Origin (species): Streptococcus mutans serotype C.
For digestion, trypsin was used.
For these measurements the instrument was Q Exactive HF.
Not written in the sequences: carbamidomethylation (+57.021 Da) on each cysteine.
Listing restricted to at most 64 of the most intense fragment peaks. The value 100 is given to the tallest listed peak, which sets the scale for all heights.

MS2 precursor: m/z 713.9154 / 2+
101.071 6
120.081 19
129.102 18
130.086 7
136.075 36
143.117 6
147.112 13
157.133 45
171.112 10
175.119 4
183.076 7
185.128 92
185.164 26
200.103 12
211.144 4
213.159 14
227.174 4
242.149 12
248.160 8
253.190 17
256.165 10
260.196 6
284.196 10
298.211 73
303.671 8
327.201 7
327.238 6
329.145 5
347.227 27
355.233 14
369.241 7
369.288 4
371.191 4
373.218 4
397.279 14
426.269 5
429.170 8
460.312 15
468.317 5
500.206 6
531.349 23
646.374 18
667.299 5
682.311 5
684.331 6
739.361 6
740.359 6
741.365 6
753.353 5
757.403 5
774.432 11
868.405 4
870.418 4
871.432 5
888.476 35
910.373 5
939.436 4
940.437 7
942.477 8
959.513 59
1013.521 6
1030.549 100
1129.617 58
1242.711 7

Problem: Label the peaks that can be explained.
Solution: y1 = 147.112; y2 = 260.196; y3 = 347.227; y4 = 460.312; y5 = 531.349; y6 = 646.374; y7 = 774.432; y8 = 888.476; y9 = 959.513; y10 = 1030.549; y11 = 1129.617; y12 = 1242.711; b2 = 185.128; b3 = 298.211; b4 = 397.279; b5 = 468.317; y1-H2O = 129.102; y1-NH3 = 130.086; y7-NH3 = 757.403; y9-NH3 = 942.477; y10-NH3 = 1013.521; a2 = 157.133; VA-CO internal = 143.117; VA internal = 171.112; IV-CO internal = 185.164; IV internal = 213.159; LI internal = 227.174; VAA internal = 242.149; IVA internal = 284.196; IVAA internal = 355.233; ANQD internal = 429.170; immonium Q = 101.071

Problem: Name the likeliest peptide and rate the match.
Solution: ALIVAANQDALSLK, probability 99%
Probable second peptide in the scan: AQELQFTNTYAEGGDYVTK (3+), giving b2 = 200.103; y2 = 248.160; b3 = 329.145; y7 = 739.361; y8 = 868.405; y9 = 939.436